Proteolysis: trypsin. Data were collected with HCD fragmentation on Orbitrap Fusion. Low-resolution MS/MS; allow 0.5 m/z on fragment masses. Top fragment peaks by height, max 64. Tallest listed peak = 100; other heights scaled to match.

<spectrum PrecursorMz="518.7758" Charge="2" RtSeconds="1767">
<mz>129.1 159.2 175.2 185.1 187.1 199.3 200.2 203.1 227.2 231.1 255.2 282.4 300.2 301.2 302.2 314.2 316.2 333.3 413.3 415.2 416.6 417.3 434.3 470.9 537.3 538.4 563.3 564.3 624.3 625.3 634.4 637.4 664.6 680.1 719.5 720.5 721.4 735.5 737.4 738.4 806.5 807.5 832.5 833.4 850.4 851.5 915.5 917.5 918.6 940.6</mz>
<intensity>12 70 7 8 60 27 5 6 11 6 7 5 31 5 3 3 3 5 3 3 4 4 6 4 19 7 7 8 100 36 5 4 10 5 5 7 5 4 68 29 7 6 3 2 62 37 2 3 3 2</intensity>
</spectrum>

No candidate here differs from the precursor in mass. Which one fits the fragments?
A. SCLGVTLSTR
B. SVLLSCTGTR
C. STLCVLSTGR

Best fit: B

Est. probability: 99%
Interpreted peaks: 175.2 y_1; 333.3 y_3; 434.3 y_4; 537.3 y_5; 624.3 y_6; 737.4 y_7; 850.4 y_8; 187.1 b_2; 300.2 b_3; 413.3 b_4; 316.2 y_3-NH3; 720.5 y_7-NH3; 832.5 y_8-H2O; 282.4 b_3-H2O; 159.2 a_2; 538.4 y_5 13C; 625.3 y_6 13C; 738.4 y_7 13C; 851.5 y_8 13C